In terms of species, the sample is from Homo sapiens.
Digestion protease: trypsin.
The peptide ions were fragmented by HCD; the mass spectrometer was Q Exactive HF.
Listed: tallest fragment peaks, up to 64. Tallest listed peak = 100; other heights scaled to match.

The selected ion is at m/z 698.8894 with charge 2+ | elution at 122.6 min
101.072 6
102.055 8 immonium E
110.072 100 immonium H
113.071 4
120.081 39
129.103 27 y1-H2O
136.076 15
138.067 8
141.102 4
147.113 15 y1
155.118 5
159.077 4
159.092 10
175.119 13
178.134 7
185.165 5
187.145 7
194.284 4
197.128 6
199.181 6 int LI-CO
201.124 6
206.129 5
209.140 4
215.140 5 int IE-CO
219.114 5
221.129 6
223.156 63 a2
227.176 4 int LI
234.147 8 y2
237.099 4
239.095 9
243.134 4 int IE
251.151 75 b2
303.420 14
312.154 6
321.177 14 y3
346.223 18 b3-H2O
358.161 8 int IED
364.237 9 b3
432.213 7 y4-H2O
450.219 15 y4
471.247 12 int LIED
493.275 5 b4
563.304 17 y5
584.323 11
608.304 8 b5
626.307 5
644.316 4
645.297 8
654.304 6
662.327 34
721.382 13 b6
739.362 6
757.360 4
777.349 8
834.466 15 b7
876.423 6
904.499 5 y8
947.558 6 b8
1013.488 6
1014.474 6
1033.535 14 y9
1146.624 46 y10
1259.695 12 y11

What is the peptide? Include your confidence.
HLIEDLIIESSK
Confidence: 0.99

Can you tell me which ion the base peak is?
Ion: immonium H. m/z: 110.072. Corresponds to the immonium ion of histidine.